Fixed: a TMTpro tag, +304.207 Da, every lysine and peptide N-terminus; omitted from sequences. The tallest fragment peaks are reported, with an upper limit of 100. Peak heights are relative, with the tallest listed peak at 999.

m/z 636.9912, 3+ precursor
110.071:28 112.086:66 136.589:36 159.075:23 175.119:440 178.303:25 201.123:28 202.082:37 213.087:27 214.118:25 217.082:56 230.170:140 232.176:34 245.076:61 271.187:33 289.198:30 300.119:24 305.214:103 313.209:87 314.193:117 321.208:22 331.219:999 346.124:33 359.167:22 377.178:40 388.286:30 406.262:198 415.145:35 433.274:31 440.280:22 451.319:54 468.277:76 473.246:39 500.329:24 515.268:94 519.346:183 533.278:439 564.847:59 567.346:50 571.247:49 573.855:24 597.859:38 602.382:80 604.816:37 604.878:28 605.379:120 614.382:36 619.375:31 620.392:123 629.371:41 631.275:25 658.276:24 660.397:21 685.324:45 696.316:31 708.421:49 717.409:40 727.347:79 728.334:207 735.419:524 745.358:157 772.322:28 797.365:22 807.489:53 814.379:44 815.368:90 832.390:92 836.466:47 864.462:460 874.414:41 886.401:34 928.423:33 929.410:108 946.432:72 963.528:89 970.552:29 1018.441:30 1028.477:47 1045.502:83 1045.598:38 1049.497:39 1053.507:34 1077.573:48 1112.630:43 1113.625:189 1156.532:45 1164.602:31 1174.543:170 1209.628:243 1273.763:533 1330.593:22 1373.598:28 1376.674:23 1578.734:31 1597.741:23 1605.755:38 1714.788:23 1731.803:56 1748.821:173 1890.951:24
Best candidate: TLTDEVNSPDSDRR
Match confidence: firm
Bond coverage: 11 of 13
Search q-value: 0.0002
Protein: SWI/SNF complex subunit SMARCC2 (Smarcc2, Q6PDG5)
Residues: 276-289
Interpreted peaks:
ion	m/z
imm R-NH3	112.086
y1	175.119
internal NS	202.082
internal PD	213.087
internal VN	214.118
internal TD	217.082
internal DE	245.076
internal SPD	300.119
whole tag	305.214
y2-H2O	313.209
y2-NH3	314.193
y2	331.219
internal TDE	346.124
internal SDR	359.167
b1	406.262
internal PDSD	415.145
y4-H2O	515.268
b2	519.346
y4	533.278
internal PDSDR	571.247
b3-H2O	602.382
b3	620.392
y5-NH3	631.275
b4-H2O	717.409
y6-H2O	727.347
y6-NH3	728.334
b4	735.419
y6	745.358
y7-H2O	814.379
y7-NH3	815.368
y7	832.390
a5	836.466
b5	864.462
y8-H2O	928.423
y8-NH3	929.410
y8	946.432
b6	963.528
y9-NH3	1028.477
y9	1045.502
b7	1077.573
y10-H2O	1156.532
b8	1164.602
y10	1174.543
y12-NH3	1373.598
b10	1376.674
b12	1578.734

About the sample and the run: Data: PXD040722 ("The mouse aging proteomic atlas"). Species of origin: Mus musculus. Experimental condition: strain: C57BL/6J; genotype: wild type; mixed in run: ages 6, 15, 24 and 30 months. The protease used was trypsin. Recorded on Orbitrap Fusion Lumos.